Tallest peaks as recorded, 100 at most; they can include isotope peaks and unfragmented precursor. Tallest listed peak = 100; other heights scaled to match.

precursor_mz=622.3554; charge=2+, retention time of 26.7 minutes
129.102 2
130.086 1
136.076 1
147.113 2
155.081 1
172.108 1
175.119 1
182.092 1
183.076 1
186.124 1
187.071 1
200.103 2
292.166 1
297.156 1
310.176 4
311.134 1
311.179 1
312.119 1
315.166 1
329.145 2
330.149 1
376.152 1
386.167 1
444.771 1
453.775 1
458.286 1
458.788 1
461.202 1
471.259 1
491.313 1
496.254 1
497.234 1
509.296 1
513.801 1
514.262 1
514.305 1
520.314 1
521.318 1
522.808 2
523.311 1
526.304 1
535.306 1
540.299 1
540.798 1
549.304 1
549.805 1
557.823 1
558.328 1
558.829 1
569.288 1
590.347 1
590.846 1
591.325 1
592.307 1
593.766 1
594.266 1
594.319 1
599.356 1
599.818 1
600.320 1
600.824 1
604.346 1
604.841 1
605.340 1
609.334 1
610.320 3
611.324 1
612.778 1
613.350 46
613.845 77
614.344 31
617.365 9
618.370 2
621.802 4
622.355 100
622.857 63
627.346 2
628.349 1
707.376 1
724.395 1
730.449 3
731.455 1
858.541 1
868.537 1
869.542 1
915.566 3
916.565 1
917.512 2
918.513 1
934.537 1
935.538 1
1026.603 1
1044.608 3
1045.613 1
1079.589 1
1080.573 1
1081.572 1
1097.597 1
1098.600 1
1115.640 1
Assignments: 129.102 is y1-H2O, 130.086 is y1-NH3, 136.076 is imm. Y, 147.113 is y1, 172.108 is a2, 182.092 is b2-H2O, 183.076 is b2-NH3, 186.124 is internal GK, 187.071 is internal EG, 200.103 is b2, 292.166 is y2-H2O, 297.156 is internal EGK-H2O, 310.176 is y2, 311.134 is b3-H2O, 311.179 is y2 13C, 312.119 is b3-NH3, 315.166 is internal EGK, 329.145 is b3, 330.149 is b3 13C, 386.167 is b4, 458.286 is y8++, 458.788 is y8++ 13C, 471.259 is internal PPIY, 496.254 is b5-H2O, 497.234 is b5-NH3, 513.801 is y9-H2O++, 514.262 is b5, 514.305 is y9-H2O++ 13C, 520.314 is y4, 521.318 is y4 13C, 522.808 is y9++, 523.311 is y9++ 13C, 540.299 is b10-H2O++, 540.798 is b10-H2O++ 13C, 549.304 is b10++, 549.805 is b10++ 13C, 558.328 is y10++, 558.829 is y10++ 13C, 609.334 is b6-H2O, 610.320 is b6-NH3, 611.324 is b6-NH3 13C, 613.350 is p-H2O++, 613.845 is p-NH3++, 614.344 is p-NH3++ 13C, 617.365 is y5, 618.370 is y5 13C, 622.355 is p++, 622.857 is p++ 13C, 627.346 is b6, 628.349 is b6 13C, 707.376 is b7-NH3, 724.395 is b7, 730.449 is y6, 731.455 is y6 13C, 858.541 is y7, 915.566 is y8, 916.565 is y8 13C, 917.512 is b9-NH3, 918.513 is b9-NH3 13C, 934.537 is b9, 935.538 is b9 13C, 1026.603 is y9-H2O, 1044.608 is y9, 1045.613 is y9 13C, 1079.589 is b10-H2O, 1080.573 is b10-NH3, 1081.572 is b10-NH3 13C, 1097.597 is b10, 1098.600 is b10 13C, 1115.640 is y10
Peptide matches:
#1 QAEGKLPPIYK | 0.99
Mods: none | Precursor mass error: -0.8 ppm | Bonds covered: 9 of 10 | Precursor neutral mass: 1242.696 Da | Order not shown by the fragments: P8-I9

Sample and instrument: Fragmentation was carried out by HCD. Source: synthetic peptides.